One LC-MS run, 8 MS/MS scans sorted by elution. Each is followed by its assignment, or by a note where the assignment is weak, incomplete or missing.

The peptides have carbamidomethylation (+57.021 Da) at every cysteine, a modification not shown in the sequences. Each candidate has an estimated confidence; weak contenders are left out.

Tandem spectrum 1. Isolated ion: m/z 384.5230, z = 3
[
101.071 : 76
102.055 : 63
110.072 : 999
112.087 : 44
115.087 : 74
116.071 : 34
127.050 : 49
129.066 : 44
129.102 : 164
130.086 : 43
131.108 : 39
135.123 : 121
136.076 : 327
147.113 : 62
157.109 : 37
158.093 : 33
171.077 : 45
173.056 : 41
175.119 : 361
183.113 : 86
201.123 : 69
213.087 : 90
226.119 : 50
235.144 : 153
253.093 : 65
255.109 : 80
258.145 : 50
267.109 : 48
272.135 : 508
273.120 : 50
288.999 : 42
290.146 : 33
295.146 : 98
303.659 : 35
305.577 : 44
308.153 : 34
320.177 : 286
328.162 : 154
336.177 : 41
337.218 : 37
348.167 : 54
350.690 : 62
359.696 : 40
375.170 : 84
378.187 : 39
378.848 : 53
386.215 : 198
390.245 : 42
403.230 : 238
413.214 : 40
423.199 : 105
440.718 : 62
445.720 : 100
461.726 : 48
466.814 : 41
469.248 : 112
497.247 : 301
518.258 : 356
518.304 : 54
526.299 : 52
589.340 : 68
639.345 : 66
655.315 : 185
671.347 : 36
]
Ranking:
- RDPQHDLDR, probability 99%
Modified residues: none | Theoretical neutral mass: 1150.5479 Da | Precursor mass error: -0.7 ppm | Matched intensity: 55% | Backbone bonds with an ion: 6 of 8 | Taxon: Mus musculus
Matched peaks:
[
101.071 : 76 (imm(Q))
102.055 : 63 (none)
110.072 : 999 (imm(H))
112.087 : 44 (imm(R-NH3))
115.087 : 74 (none)
116.071 : 34 (none)
127.050 : 49 (none)
129.066 : 44 (none)
129.102 : 164 (none)
130.086 : 43 (none)
131.108 : 39 (none)
135.123 : 121 (none)
136.076 : 327 (none)
147.113 : 62 (none)
157.109 : 37 (y(1)-H2O)
158.093 : 33 (y(1)-NH3)
171.077 : 45 (none)
173.056 : 41 (none)
175.119 : 361 (y(1))
183.113 : 86 (none)
201.123 : 69 (none)
213.087 : 90 (internal-DP)
226.119 : 50 (internal-PQ)
235.144 : 153 (none)
253.093 : 65 (internal-HD)
255.109 : 80 (b(2)-NH3)
258.145 : 50 (none)
267.109 : 48 (none)
272.135 : 508 (b(2))
273.120 : 50 (y(2)-NH3)
288.999 : 42 (none)
290.146 : 33 (y(2))
295.146 : 98 (none)
303.659 : 35 (none)
305.577 : 44 (none)
308.153 : 34 (none)
320.177 : 286 (none)
328.162 : 154 (y(5)^2)
336.177 : 41 (none)
337.218 : 37 (none)
348.167 : 54 (none)
350.690 : 62 (none)
359.696 : 40 (none)
375.170 : 84 (b(6)^2)
378.187 : 39 (none)
378.848 : 53 (p-NH3^3)
386.215 : 198 (none)
390.245 : 42 (none)
403.230 : 238 (y(3))
413.214 : 40 (none)
423.199 : 105 (b(7)-NH3^2)
440.718 : 62 (y(7)^2)
445.720 : 100 (none)
461.726 : 48 (none)
466.814 : 41 (none)
469.248 : 112 (none)
497.247 : 301 (b(4))
518.258 : 356 (y(4))
518.304 : 54 (none)
526.299 : 52 (none)
589.340 : 68 (none)
639.345 : 66 (none)
655.315 : 185 (y(5))
671.347 : 36 (none)
]

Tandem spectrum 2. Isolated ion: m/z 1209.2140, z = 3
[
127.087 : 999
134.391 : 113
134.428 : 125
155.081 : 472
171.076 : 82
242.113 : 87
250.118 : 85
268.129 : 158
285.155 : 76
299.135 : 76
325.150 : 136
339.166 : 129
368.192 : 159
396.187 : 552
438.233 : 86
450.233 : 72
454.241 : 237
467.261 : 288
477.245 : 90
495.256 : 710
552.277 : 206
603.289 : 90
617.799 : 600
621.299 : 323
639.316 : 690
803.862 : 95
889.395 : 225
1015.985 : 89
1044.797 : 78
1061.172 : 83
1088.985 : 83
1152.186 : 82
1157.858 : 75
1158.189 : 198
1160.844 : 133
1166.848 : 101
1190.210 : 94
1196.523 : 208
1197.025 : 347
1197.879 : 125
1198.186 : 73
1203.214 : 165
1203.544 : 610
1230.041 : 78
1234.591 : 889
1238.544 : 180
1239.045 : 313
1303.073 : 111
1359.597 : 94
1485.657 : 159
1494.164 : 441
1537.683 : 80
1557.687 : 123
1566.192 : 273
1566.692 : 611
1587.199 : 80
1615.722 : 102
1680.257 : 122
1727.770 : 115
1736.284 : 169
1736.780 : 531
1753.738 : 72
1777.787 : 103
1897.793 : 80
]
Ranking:
- GPP(+15.99)GAVGSP(+15.99)GVNGAP(+15.99)GEAGRDGNP(+15.99)GSDGPP(+15.99)GRDGQP(+15.99)GHK, probability 35%
Matched peaks:
[
127.087 : 999 (a(2))
134.391 : 113 (none)
134.428 : 125 (none)
155.081 : 472 (b(2))
171.076 : 82 (internal-P(+15.99)G)
242.113 : 87 (internal-QP(+15.99))
250.118 : 85 (b(3)-H2O)
268.129 : 158 (b(3))
285.155 : 76 (internal-GAVG)
299.135 : 76 (internal-GQP(+15.99))
325.150 : 136 (b(4))
339.166 : 129 (internal-PP(+15.99)GA)
368.192 : 159 (a(5))
396.187 : 552 (b(5))
438.233 : 86 (internal-PP(+15.99)GAV)
450.233 : 72 (none)
454.241 : 237 (y(4))
467.261 : 288 (a(6))
477.245 : 90 (b(6)-H2O)
495.256 : 710 (b(6))
552.277 : 206 (b(7))
603.289 : 90 (none)
617.799 : 600 (y(12)^2)
621.299 : 323 (b(8)-H2O)
639.316 : 690 (none)
803.862 : 95 (y(16)^2)
889.395 : 225 (y(18)^2)
1015.985 : 89 (none)
1044.797 : 78 (none)
1061.172 : 83 (none)
1088.985 : 83 (y(22)^2)
1152.186 : 82 (none)
1157.858 : 75 (y(37)^3)
1158.189 : 198 (y(37)^3+i)
1160.844 : 133 (none)
1166.848 : 101 (none)
1190.210 : 94 (y(38)^3)
1196.523 : 208 (b(27)^2)
1197.025 : 347 (b(27)^2+i)
1197.879 : 125 (none)
1198.186 : 73 (none)
1203.214 : 165 (p-H2O^3)
1203.544 : 610 (p-NH3^3)
1230.041 : 78 (y(25)-NH3^2)
1234.591 : 889 (y(12))
1238.544 : 180 (y(25)^2)
1239.045 : 313 (y(25)^2+i)
1303.073 : 111 (none)
1359.597 : 94 (y(28)^2)
1485.657 : 159 (b(33)-NH3^2)
1494.164 : 441 (b(33)^2)
1537.683 : 80 (y(32)^2)
1557.687 : 123 (y(33)-NH3^2)
1566.192 : 273 (y(33)^2)
1566.692 : 611 (y(33)^2+i)
1587.199 : 80 (none)
1615.722 : 102 (y(34)^2)
1680.257 : 122 (none)
1727.770 : 115 (y(37)-NH3^2)
1736.284 : 169 (y(37)^2)
1736.780 : 531 (y(37)^2+i)
1753.738 : 72 (none)
1777.787 : 103 (y(18))
1897.793 : 80 (none)
]

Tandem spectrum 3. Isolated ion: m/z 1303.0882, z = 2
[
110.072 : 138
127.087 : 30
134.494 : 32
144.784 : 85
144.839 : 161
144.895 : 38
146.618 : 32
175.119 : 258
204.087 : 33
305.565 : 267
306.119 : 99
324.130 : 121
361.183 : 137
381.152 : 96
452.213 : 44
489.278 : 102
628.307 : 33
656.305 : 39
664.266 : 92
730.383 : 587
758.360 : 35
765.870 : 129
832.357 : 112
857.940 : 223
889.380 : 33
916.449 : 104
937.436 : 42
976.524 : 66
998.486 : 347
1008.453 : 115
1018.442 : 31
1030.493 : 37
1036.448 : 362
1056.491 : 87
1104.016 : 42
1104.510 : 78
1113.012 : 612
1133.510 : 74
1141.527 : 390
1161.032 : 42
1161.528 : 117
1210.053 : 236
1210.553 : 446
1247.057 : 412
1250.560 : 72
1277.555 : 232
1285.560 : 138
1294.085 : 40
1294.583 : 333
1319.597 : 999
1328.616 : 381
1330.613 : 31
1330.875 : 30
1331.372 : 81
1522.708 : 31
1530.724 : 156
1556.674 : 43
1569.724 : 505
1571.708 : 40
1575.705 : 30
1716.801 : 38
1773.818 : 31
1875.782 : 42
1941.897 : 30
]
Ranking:
- GEHGP(+15.99)P(+15.99)GPAGFP(+15.99)GAP(+15.99)GQNGEP(+15.99)GAKGER, probability 75%
Matched peaks:
[
110.072 : 138 (imm(H))
127.087 : 30 (none)
134.494 : 32 (none)
144.784 : 85 (none)
144.839 : 161 (none)
144.895 : 38 (none)
146.618 : 32 (none)
175.119 : 258 (y(1))
204.087 : 33 (none)
305.565 : 267 (none)
306.119 : 99 (b(3)-H2O)
324.130 : 121 (b(3))
361.183 : 137 (y(3))
381.152 : 96 (b(4))
452.213 : 44 (internal-P(+15.99)P(+15.99)GPA)
489.278 : 102 (y(4))
628.307 : 33 (none)
656.305 : 39 (y(13)-NH3^2)
664.266 : 92 (b(7))
730.383 : 587 (y(7))
758.360 : 35 (none)
765.870 : 129 (none)
832.357 : 112 (b(9))
857.940 : 223 (none)
889.380 : 33 (b(10))
916.449 : 104 (y(9))
937.436 : 42 (none)
976.524 : 66 (none)
998.486 : 347 (none)
1008.453 : 115 (a(11))
1018.442 : 31 (b(11)-H2O)
1030.493 : 37 (y(10))
1036.448 : 362 (b(11))
1056.491 : 87 (y(22)^2)
1104.016 : 42 (y(23)-H2O^2)
1104.510 : 78 (y(23)-NH3^2)
1113.012 : 612 (y(23)^2)
1133.510 : 74 (none)
1141.527 : 390 (y(24)^2)
1161.032 : 42 (none)
1161.528 : 117 (none)
1210.053 : 236 (y(25)^2)
1210.553 : 446 (y(25)^2+i)
1247.057 : 412 (none)
1250.560 : 72 (none)
1277.555 : 232 (b(14))
1285.560 : 138 (none)
1294.085 : 40 (p-H2O^2)
1294.583 : 333 (p-NH3^2)
1319.597 : 999 (none)
1328.616 : 381 (y(13))
1330.613 : 31 (none)
1330.875 : 30 (none)
1331.372 : 81 (none)
1522.708 : 31 (none)
1530.724 : 156 (none)
1556.674 : 43 (none)
1569.724 : 505 (y(16))
1571.708 : 40 (none)
1575.705 : 30 (none)
1716.801 : 38 (y(17))
1773.818 : 31 (y(18))
1875.782 : 42 (b(20))
1941.897 : 30 (y(20))
]

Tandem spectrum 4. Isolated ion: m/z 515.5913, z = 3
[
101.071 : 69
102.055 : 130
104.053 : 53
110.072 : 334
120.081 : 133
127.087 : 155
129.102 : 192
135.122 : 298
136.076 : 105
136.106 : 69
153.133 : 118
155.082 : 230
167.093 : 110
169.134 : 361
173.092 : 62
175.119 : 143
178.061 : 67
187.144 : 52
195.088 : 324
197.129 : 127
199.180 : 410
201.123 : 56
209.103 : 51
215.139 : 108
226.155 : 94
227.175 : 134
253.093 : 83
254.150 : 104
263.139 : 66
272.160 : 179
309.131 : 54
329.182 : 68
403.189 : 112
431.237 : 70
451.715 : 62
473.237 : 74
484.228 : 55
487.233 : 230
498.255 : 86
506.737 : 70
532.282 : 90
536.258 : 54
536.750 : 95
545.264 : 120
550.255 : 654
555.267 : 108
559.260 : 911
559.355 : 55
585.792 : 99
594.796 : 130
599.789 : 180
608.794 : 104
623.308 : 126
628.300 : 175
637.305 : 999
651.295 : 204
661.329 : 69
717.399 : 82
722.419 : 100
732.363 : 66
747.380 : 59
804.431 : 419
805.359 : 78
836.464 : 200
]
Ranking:
- HGNRGEPGPAGSVGPVG, probability 99%
Modified residues: none | Theoretical neutral mass: 1543.7492 Da | Precursor mass error: +1.9 ppm | Matched intensity: 56% | Backbone bonds with an ion: 9 of 16 | Taxon: Mus musculus
Matched peaks:
[
101.071 : 69 (none)
102.055 : 130 (imm(E))
104.053 : 53 (none)
110.072 : 334 (imm(H))
120.081 : 133 (none)
127.087 : 155 (internal-PG-CO)
129.102 : 192 (none)
135.122 : 298 (none)
136.076 : 105 (none)
136.106 : 69 (none)
153.133 : 118 (none)
155.082 : 230 (internal-PG)
167.093 : 110 (a(2))
169.134 : 361 (internal-PV-CO)
173.092 : 62 (none)
175.119 : 143 (none)
178.061 : 67 (none)
187.144 : 52 (none)
195.088 : 324 (b(2))
197.129 : 127 (internal-PV)
199.180 : 410 (none)
201.123 : 56 (none)
209.103 : 51 (none)
215.139 : 108 (none)
226.155 : 94 (none)
227.175 : 134 (none)
253.093 : 83 (none)
254.150 : 104 (y(3)-H2O)
263.139 : 66 (none)
272.160 : 179 (y(3))
309.131 : 54 (b(3))
329.182 : 68 (y(4))
403.189 : 112 (b(8)^2)
431.237 : 70 (none)
451.715 : 62 (b(9)^2)
473.237 : 74 (none)
484.228 : 55 (none)
487.233 : 230 (b(10)^2)
498.255 : 86 (none)
506.737 : 70 (b(11)-H2O^2)
532.282 : 90 (none)
536.258 : 54 (none)
536.750 : 95 (none)
545.264 : 120 (none)
550.255 : 654 (b(12)-H2O^2)
555.267 : 108 (none)
559.260 : 911 (b(12)^2)
559.355 : 55 (none)
585.792 : 99 (none)
594.796 : 130 (none)
599.789 : 180 (b(13)-H2O^2)
608.794 : 104 (b(13)^2)
623.308 : 126 (none)
628.300 : 175 (b(14)-H2O^2)
637.305 : 999 (b(14)^2)
651.295 : 204 (b(6))
661.329 : 69 (none)
717.399 : 82 (none)
722.419 : 100 (none)
732.363 : 66 (none)
747.380 : 59 (none)
804.431 : 419 (none)
805.359 : 78 (none)
836.464 : 200 (none)
]

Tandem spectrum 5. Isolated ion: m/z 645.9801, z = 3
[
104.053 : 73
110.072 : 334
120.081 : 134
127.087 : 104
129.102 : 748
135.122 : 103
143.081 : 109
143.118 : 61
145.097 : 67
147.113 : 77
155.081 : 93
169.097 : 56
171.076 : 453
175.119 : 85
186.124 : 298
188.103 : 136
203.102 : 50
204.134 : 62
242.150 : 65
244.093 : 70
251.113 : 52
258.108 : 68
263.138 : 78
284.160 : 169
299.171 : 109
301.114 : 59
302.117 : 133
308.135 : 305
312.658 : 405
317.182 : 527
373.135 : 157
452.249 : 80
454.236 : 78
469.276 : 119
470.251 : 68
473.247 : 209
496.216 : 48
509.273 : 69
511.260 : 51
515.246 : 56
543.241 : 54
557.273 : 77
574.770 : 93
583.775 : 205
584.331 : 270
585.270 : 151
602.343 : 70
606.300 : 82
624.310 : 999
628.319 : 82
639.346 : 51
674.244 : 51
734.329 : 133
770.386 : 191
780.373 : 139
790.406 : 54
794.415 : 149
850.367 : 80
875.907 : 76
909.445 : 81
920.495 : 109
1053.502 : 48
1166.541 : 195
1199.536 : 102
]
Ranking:
- GKP(+15.99)GLP(+15.99)GMP(+15.99)GSDGLP(+15.99)GHP(+15.99)GK, probability 70%
Matched peaks:
[
104.053 : 73 (imm(M))
110.072 : 334 (imm(H))
120.081 : 134 (none)
127.087 : 104 (none)
129.102 : 748 (y(1)-H2O)
135.122 : 103 (none)
143.081 : 109 (internal-P(+15.99)G-CO)
143.118 : 61 (none)
145.097 : 67 (none)
147.113 : 77 (y(1))
155.081 : 93 (none)
169.097 : 56 (b(2)-NH3)
171.076 : 453 (internal-P(+15.99)G)
175.119 : 85 (none)
186.124 : 298 (b(2))
188.103 : 136 (none)
203.102 : 50 (none)
204.134 : 62 (y(2))
242.150 : 65 (internal-KP(+15.99))
244.093 : 70 (none)
251.113 : 52 (internal-HP(+15.99))
258.108 : 68 (internal-P(+15.99)GS)
263.138 : 78 (none)
284.160 : 169 (internal-P(+15.99)GL)
299.171 : 109 (b(3))
301.114 : 59 (none)
302.117 : 133 (internal-P(+15.99)GM)
308.135 : 305 (internal-P(+15.99)GH)
312.658 : 405 (y(6)^2)
317.182 : 527 (y(3))
373.135 : 157 (internal-P(+15.99)GSD)
452.249 : 80 (b(5)-NH3)
454.236 : 78 (y(4))
469.276 : 119 (b(5))
470.251 : 68 (none)
473.247 : 209 (none)
496.216 : 48 (none)
509.273 : 69 (none)
511.260 : 51 (y(5))
515.246 : 56 (none)
543.241 : 54 (internal-P(+15.99)GSDGL)
557.273 : 77 (none)
574.770 : 93 (y(12)-H2O^2)
583.775 : 205 (y(12)^2)
584.331 : 270 (none)
585.270 : 151 (internal-P(+15.99)GLP(+15.99)GM)
602.343 : 70 (none)
606.300 : 82 (none)
624.310 : 999 (y(6))
628.319 : 82 (none)
639.346 : 51 (b(7))
674.244 : 51 (none)
734.329 : 133 (y(15)^2)
770.386 : 191 (b(8))
780.373 : 139 (none)
790.406 : 54 (none)
794.415 : 149 (y(8))
850.367 : 80 (none)
875.907 : 76 (y(18)^2)
909.445 : 81 (y(9))
920.495 : 109 (none)
1053.502 : 48 (y(11))
1166.541 : 195 (y(12))
1199.536 : 102 (b(13))
]

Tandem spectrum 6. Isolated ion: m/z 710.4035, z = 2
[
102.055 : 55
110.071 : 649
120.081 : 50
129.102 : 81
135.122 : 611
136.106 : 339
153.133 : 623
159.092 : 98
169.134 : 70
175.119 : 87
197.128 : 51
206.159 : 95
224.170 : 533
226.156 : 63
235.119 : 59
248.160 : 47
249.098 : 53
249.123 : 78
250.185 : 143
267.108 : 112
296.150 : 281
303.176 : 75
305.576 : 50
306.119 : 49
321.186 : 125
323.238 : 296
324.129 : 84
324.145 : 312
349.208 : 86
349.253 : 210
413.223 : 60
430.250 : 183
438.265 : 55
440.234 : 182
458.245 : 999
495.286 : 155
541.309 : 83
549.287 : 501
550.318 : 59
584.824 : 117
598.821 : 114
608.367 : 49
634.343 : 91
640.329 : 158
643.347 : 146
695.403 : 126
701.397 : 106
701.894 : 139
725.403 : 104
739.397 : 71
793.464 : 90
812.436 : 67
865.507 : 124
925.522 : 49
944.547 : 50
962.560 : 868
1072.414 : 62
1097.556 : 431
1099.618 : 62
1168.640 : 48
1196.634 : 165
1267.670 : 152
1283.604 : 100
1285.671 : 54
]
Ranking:
- QMVVPGSLASPSLK(+6.02), probability 35%
Matched peaks:
[
102.055 : 55 (none)
110.071 : 649 (none)
120.081 : 50 (none)
129.102 : 81 (none)
135.122 : 611 (y(1)-H2O)
136.106 : 339 (y(1)-NH3)
153.133 : 623 (y(1))
159.092 : 98 (none)
169.134 : 70 (none)
175.119 : 87 (none)
197.128 : 51 (none)
206.159 : 95 (none)
224.170 : 533 (none)
226.156 : 63 (none)
235.119 : 59 (none)
248.160 : 47 (none)
249.098 : 53 (none)
249.123 : 78 (none)
250.185 : 143 (none)
267.108 : 112 (none)
296.150 : 281 (none)
303.176 : 75 (none)
305.576 : 50 (none)
306.119 : 49 (none)
321.186 : 125 (none)
323.238 : 296 (none)
324.129 : 84 (none)
324.145 : 312 (none)
349.208 : 86 (none)
349.253 : 210 (none)
413.223 : 60 (none)
430.250 : 183 (a(4))
438.265 : 55 (none)
440.234 : 182 (b(4)-H2O)
458.245 : 999 (b(4))
495.286 : 155 (none)
541.309 : 83 (none)
549.287 : 501 (none)
550.318 : 59 (none)
584.824 : 117 (none)
598.821 : 114 (none)
608.367 : 49 (y(6))
634.343 : 91 (none)
640.329 : 158 (none)
643.347 : 146 (none)
695.403 : 126 (none)
701.397 : 106 (p-H2O^2)
701.894 : 139 (p-NH3^2)
725.403 : 104 (none)
739.397 : 71 (none)
793.464 : 90 (none)
812.436 : 67 (b(8))
865.507 : 124 (y(9))
925.522 : 49 (none)
944.547 : 50 (y(10)-H2O)
962.560 : 868 (y(10))
1072.414 : 62 (none)
1097.556 : 431 (none)
1099.618 : 62 (none)
1168.640 : 48 (none)
1196.634 : 165 (none)
1267.670 : 152 (b(13))
1283.604 : 100 (none)
1285.671 : 54 (none)
]

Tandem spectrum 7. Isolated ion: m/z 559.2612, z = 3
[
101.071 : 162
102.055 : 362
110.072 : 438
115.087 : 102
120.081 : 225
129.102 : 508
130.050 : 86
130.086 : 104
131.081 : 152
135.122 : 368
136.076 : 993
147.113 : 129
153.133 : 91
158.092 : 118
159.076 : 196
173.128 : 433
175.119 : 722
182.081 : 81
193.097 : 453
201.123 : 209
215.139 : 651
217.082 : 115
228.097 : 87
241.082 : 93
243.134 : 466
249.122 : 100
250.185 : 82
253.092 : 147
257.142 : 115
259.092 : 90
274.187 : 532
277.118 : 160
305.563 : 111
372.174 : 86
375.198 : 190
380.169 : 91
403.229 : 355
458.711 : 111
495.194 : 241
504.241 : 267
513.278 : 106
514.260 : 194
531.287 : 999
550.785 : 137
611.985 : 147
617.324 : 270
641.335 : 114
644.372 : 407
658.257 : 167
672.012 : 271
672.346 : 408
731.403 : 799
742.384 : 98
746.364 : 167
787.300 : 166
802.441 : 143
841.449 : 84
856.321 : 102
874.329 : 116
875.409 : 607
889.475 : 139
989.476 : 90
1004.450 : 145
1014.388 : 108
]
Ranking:
- NQHDYESASLQEVR, probability 99%
Modified residues: none | Theoretical neutral mass: 1674.7598 Da | Precursor mass error: +1.2 ppm | Matched intensity: 55% | Backbone bonds with an ion: 11 of 13 | Taxon: Mus musculus
Matched peaks:
[
101.071 : 162 (imm(Q))
102.055 : 362 (imm(E))
110.072 : 438 (imm(H))
115.087 : 102 (none)
120.081 : 225 (none)
129.102 : 508 (none)
130.050 : 86 (none)
130.086 : 104 (none)
131.081 : 152 (internal-SA-CO)
135.122 : 368 (none)
136.076 : 993 (imm(Y))
147.113 : 129 (none)
153.133 : 91 (none)
158.092 : 118 (y(1)-NH3)
159.076 : 196 (internal-SA)
173.128 : 433 (internal-SL-CO)
175.119 : 722 (y(1))
182.081 : 81 (none)
193.097 : 453 (none)
201.123 : 209 (internal-SL)
215.139 : 651 (none)
217.082 : 115 (internal-ES)
228.097 : 87 (none)
241.082 : 93 (none)
243.134 : 466 (none)
249.122 : 100 (none)
250.185 : 82 (none)
253.092 : 147 (internal-HD)
257.142 : 115 (y(4)-H2O^2)
259.092 : 90 (none)
274.187 : 532 (y(2))
277.118 : 160 (none)
305.563 : 111 (none)
372.174 : 86 (none)
375.198 : 190 (none)
380.169 : 91 (b(3))
403.229 : 355 (y(3))
458.711 : 111 (none)
495.194 : 241 (b(4))
504.241 : 267 (none)
513.278 : 106 (y(4)-H2O)
514.260 : 194 (y(4)-NH3)
531.287 : 999 (y(4))
550.785 : 137 (none)
611.985 : 147 (none)
617.324 : 270 (none)
641.335 : 114 (none)
644.372 : 407 (y(5))
658.257 : 167 (b(5))
672.012 : 271 (none)
672.346 : 408 (none)
731.403 : 799 (y(6))
742.384 : 98 (none)
746.364 : 167 (none)
787.300 : 166 (b(6))
802.441 : 143 (y(7))
841.449 : 84 (none)
856.321 : 102 (b(7)-H2O)
874.329 : 116 (b(7))
875.409 : 607 (none)
889.475 : 139 (y(8))
989.476 : 90 (none)
1004.450 : 145 (none)
1014.388 : 108 (b(9)-H2O)
]

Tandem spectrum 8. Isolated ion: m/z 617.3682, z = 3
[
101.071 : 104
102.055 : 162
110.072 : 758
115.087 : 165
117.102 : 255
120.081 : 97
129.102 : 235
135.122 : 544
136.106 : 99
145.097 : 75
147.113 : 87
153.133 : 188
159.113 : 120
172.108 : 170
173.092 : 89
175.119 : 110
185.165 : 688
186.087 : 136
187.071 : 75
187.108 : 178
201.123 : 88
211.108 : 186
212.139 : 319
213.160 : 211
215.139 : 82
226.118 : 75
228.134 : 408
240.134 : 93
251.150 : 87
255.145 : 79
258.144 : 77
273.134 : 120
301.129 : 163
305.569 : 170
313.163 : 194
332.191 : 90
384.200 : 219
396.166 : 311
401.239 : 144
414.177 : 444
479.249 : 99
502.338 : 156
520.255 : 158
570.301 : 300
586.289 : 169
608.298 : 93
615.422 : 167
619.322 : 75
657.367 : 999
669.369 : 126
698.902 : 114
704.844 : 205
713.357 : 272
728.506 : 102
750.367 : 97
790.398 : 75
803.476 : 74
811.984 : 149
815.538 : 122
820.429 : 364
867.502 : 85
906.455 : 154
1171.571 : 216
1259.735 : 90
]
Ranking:
- VQLLHTQNTSLINTK(+6.02)K(+6.02), probability 99%
Modified residues: a heavy SILAC label on K15 and a heavy SILAC label on K16 | Theoretical neutral mass: 1849.0824 Da | Precursor mass error: +0.2 ppm | Matched intensity: 27% | Backbone bonds with an ion: 8 of 15
Matched peaks:
[
101.071 : 104 (imm(Q))
102.055 : 162 (none)
110.072 : 758 (imm(H))
115.087 : 165 (none)
117.102 : 255 (none)
120.081 : 97 (none)
129.102 : 235 (none)
135.122 : 544 (y(1)-H2O)
136.106 : 99 (y(1)-NH3)
145.097 : 75 (none)
147.113 : 87 (none)
153.133 : 188 (y(1))
159.113 : 120 (none)
172.108 : 170 (none)
173.092 : 89 (none)
175.119 : 110 (none)
185.165 : 688 (none)
186.087 : 136 (none)
187.071 : 75 (none)
187.108 : 178 (none)
201.123 : 88 (none)
211.108 : 186 (b(2)-NH3)
212.139 : 319 (none)
213.160 : 211 (none)
215.139 : 82 (none)
226.118 : 75 (none)
228.134 : 408 (b(2))
240.134 : 93 (none)
251.150 : 87 (none)
255.145 : 79 (none)
258.144 : 77 (none)
273.134 : 120 (none)
301.129 : 163 (none)
305.569 : 170 (none)
313.163 : 194 (none)
332.191 : 90 (none)
384.200 : 219 (none)
396.166 : 311 (none)
401.239 : 144 (none)
414.177 : 444 (none)
479.249 : 99 (none)
502.338 : 156 (y(4))
520.255 : 158 (none)
570.301 : 300 (none)
586.289 : 169 (none)
608.298 : 93 (none)
615.422 : 167 (y(5))
619.322 : 75 (none)
657.367 : 999 (none)
669.369 : 126 (none)
698.902 : 114 (y(12)^2)
704.844 : 205 (none)
713.357 : 272 (none)
728.506 : 102 (y(6))
750.367 : 97 (none)
790.398 : 75 (none)
803.476 : 74 (y(14)-NH3^2)
811.984 : 149 (y(14)^2)
815.538 : 122 (y(7))
820.429 : 364 (none)
867.502 : 85 (y(15)-NH3^2)
906.455 : 154 (none)
1171.571 : 216 (none)
1259.735 : 90 (y(11))
]

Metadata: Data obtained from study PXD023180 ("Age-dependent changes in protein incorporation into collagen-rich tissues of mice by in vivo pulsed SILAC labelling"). The analysed material came from Mus musculus. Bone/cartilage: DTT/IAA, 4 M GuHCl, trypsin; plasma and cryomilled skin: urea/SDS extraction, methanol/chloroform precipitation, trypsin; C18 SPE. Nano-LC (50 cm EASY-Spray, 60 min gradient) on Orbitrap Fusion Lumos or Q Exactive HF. Sample conditions: treatment: pulsed SILAC heavy lysine diet. Protein digestion was performed with trypsin. The data were collected using HCD fragmentation.